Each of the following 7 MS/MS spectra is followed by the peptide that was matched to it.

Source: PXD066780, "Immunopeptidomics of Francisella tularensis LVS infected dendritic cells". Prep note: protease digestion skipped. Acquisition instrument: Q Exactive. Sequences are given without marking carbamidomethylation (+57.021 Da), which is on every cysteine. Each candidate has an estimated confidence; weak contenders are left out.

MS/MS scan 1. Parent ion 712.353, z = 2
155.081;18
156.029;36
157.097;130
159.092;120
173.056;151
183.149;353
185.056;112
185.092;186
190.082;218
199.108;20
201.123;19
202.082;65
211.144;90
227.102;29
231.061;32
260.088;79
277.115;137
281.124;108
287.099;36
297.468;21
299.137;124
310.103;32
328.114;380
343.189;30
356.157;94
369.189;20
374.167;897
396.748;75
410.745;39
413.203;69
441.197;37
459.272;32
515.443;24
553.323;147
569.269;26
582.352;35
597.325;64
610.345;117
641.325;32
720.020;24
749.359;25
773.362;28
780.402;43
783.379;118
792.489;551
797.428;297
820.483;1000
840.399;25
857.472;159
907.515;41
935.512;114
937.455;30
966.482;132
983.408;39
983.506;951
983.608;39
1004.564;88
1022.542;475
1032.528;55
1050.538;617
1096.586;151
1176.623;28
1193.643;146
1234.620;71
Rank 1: DDPIWRGPLPSNG (confidence 99%)
Matched intensity: 72%
Neutral mass: 1422.691 Da
Residues the ladder does not order: N12-G13
Fragment matches: 155.081 int(GP) | 157.097 int(PS-CO) | 159.092 imm(W) | 173.056 y2-NH3 | 183.149 int(PI-CO) | 185.092 int(PS) | 190.082 y2 | 202.082 int(SN) | 211.144 int(PI) | 231.061 b2 | 260.088 y3-NH3 | 277.115 y3 | 281.124 int(PSN-H2O) | 299.137 int(PSN) | 310.103 b3-H2O | 328.114 b3 | 343.189 int(WR) | 356.157 y4-H2O | 374.167 y4 | 413.203 a4 | 441.197 b4 | 553.323 int(PIWR) | 597.325 y11 2+ | 610.345 int(PIWRG) | 641.325 y7 | 780.402 y8-NH3 | 783.379 b6 | 797.428 y8 | 840.399 b7 | 937.455 b8 | 966.482 y9-NH3 | 983.506 y9 | 1022.542 a9 | 1032.528 b9-H2O | 1050.538 b9 | 1096.586 y10 | 1176.623 y11-NH3 | 1193.643 y11 | 1234.620 b11

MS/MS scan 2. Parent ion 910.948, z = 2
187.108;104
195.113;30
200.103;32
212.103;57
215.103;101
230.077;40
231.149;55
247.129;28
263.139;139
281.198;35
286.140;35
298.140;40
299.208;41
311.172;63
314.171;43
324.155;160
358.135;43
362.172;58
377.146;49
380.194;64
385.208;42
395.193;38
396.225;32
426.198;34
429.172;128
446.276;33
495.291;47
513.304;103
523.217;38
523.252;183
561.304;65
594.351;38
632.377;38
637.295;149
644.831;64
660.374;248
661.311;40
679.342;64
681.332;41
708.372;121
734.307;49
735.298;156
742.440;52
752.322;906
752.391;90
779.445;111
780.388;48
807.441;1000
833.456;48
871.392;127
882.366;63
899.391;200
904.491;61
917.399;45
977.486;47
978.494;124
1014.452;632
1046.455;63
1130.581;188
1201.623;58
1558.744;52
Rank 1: KAVDVFFPPEAQNDFP (confidence 99%)
Matched intensity: 63%
Neutral mass: 1819.881 Da
Residues the ladder does not order: K1-V3, D4-V5, P9-E10, Q12-D14, F15-P16
Fragment matches: 187.108 int(VD-CO) | 195.113 int(PP) | 200.103 int(AQ) | 215.103 int(VD) | 230.077 int(ND) | 263.139 y2 | 281.198 b3-H2O | 286.140 int(AVD) | 298.140 int(PEA) | 299.208 b3 | 314.171 int(VDV) | 324.155 int(PPE) | 358.135 int(QND) | 362.172 int(DVF) | 377.146 int(NDF) | 385.208 int(AVDV) | 395.193 int(PPEA) | 396.225 b4-H2O | 426.198 int(PEAQ) | 429.172 int(AQND) | 495.291 b5-H2O | 513.304 b5 | 523.252 int(PPEAQ) | 632.377 a6 | 637.295 int(PPEAQN) | 660.374 b6 | 779.445 a7 | 807.441 b7 | 899.391 y8-H2O | 904.491 b8 | 917.399 y8 | 1014.452 y9 | 1130.581 b10 | 1201.623 b11 | 1558.744 b14

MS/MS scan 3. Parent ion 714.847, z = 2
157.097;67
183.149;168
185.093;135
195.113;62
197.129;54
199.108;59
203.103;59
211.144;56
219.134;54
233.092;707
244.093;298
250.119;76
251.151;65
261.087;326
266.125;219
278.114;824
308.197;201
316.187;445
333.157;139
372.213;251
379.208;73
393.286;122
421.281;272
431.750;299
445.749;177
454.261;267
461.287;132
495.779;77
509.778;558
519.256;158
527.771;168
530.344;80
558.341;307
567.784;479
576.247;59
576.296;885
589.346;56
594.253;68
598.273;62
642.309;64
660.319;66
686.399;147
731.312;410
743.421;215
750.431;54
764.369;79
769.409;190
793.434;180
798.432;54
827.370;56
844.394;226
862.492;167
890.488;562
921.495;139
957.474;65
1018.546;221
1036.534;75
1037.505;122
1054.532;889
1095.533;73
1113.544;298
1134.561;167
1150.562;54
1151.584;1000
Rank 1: YNPPIIHQGFQD (confidence 99%)
Matched intensity: 58%
Neutral mass: 1427.679 Da
Residues the ladder does not order: Y1-N2, Q8-D12
Fragment matches: 183.149 int(PI-CO) | 195.113 int(PP) | 211.144 int(PI) | 244.093 y2-H2O | 250.119 a2 | 251.151 int(IH) | 261.087 b2-NH3 | 266.125 int(HQ) | 278.114 b2 | 308.197 int(PPI) | 333.157 int(QGF) | 379.208 int(IHQ) | 421.281 int(PPII) | 461.287 int(PIIH) | 519.256 y9-NH3 2+ | 527.771 y9 2+ | 558.341 int(PPIIH) | 567.784 y10-NH3 2+ | 576.247 y5-H2O | 576.296 y10 2+ | 589.346 int(PIIHQ) | 594.253 y5 | 686.399 int(PPIIHQ) | 731.312 y6 | 827.370 y7-NH3 | 844.394 y7 | 957.474 y8 | 1037.505 y9-NH3 | 1054.532 y9 | 1134.561 y10-NH3 | 1150.562 b10-NH3 | 1151.584 y10

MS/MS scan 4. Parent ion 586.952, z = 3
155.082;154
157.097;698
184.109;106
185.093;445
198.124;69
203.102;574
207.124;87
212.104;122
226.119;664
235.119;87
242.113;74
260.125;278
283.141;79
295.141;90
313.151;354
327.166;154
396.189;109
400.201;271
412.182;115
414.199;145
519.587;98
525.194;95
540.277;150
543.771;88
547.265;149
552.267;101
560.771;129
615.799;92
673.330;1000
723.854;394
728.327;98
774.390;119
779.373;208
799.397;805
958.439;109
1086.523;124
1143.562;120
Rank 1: SPQTPQSPHPNAEKGPS (confidence 90%)
Matched intensity: 89%
Neutral mass: 1757.834 Da
Residues the ladder does not order: S1-P2, P5-Q6, S7-H9, P10-K14, P16-S17
Fragment matches: 155.082 int(GP) | 157.097 a2 | 184.109 int(PN-CO) | 185.093 b2 | 198.124 int(PQ-CO) | 203.102 y2 | 207.124 int(PH-CO) | 212.104 int(PN) | 226.119 int(PQ) | 235.119 int(PH) | 242.113 y3-H2O | 260.125 y3 | 283.141 int(PNA) | 295.141 b3-H2O | 313.151 b3 | 327.166 int(PQT) | 396.189 b4-H2O | 400.201 y8 2+ | 412.182 int(PNAE) | 414.199 b4 | 540.277 int(PNAEK) | 547.265 int(PQSPH) | 560.771 y11 2+ | 615.799 y12-H2O 2+ | 673.330 y13 2+ | 723.854 y14 2+ | 779.373 y15-NH3 2+ | 799.397 y8

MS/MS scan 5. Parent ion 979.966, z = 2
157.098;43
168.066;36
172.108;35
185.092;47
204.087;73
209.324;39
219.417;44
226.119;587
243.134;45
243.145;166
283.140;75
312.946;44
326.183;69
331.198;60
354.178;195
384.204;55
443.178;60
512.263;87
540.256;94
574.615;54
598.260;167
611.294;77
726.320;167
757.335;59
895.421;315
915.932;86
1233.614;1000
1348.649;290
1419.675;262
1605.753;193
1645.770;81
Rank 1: AGPQWADPQISESNFSPK (confidence 90%)
Matched intensity: 83%
Neutral mass: 1957.917 Da
Residues the ladder does not order: A1-G2, P8-I10, S11-F15, S16-K18
Fragment matches: 157.098 int(SP-CO) | 185.092 int(SP) | 226.119 b3 | 283.140 int(GPQ) | 326.183 a4 | 331.198 y3 | 354.178 b4 | 512.263 a5 | 540.256 b5 | 598.260 int(PQWAD) | 611.294 b6 | 726.320 b7 | 895.421 y8 | 915.932 y16 2+ | 1233.614 y11 | 1348.649 y12 | 1419.675 y13 | 1605.753 y14

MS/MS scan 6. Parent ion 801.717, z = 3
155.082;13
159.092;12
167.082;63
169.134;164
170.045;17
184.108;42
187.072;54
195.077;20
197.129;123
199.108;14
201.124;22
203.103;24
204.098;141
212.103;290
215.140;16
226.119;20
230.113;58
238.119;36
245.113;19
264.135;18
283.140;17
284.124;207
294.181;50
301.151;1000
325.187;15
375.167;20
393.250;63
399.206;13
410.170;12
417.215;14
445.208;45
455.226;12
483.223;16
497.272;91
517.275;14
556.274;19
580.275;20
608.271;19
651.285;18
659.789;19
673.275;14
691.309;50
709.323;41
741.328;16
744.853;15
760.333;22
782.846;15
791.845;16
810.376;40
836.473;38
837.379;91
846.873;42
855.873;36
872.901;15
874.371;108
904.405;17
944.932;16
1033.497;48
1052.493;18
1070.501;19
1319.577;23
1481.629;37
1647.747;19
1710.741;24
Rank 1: TGPDGKGM(ox)NPPSYYTQPVPVPNA (confidence 99%)
Matched intensity: 81%
Neutral mass: 2402.129 Da
Residues the ladder does not order: T1-K6, G7-M8, P10-Y13, P19-V20, N22-A23
Fragment matches: 155.082 int(GP) | 169.134 int(PV-CO) | 184.108 int(NP-CO) | 187.072 y2-NH3 | 197.129 int(PV) | 204.098 y2 | 212.103 int(NP) | 226.119 int(QP) | 230.113 int(TQ) | 238.119 b3-H2O | 283.140 y3-H2O | 284.124 y3-NH3 | 294.181 int(PVP) | 301.151 y3 | 325.187 int(QPV) | 393.250 int(PVPV) | 410.170 b5-H2O | 445.208 int(PPSY) | 455.226 int(PDGKG) | 497.272 y5 | 556.274 b6 | 608.271 int(PPSYY) | 651.285 b13-NH3 2+ | 659.789 b13 2+ | 709.323 int(PPSYYT) | 741.328 b14 2+ | 760.333 b8 | 782.846 b15-H2O 2+ | 791.845 b15 2+ | 810.376 b9-CH4SO | 846.873 b16-H2O 2+ | 855.873 b16 2+ | 874.371 b9 | 904.405 b17 2+ | 944.932 b18-H2O 2+ | 1481.629 b14 | 1710.741 b16

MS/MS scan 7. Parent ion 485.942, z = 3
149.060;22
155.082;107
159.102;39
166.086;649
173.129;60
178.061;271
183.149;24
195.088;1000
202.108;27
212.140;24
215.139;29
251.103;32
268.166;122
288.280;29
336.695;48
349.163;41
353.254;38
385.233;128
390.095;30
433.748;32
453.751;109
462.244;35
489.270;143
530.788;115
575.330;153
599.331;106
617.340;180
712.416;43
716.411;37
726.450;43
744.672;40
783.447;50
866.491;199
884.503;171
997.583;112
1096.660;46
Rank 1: GHPGIIPPHATLVF (confidence 99%)
Matched intensity: 63%
Neutral mass: 1454.804 Da
Residues the ladder does not order: G1-H2, P3-G4, P8-H9, T11-V13
Fragment matches: 155.082 int(PG) | 166.086 y1 | 195.088 b2 | 215.139 int(TL) | 268.166 int(PGI) | 336.695 b7 2+ | 349.163 b4 | 453.751 b9 2+ | 462.244 b5 | 489.270 b10 2+ | 530.788 b11-H2O 2+ | 575.330 b6 | 617.340 int(PPHATL)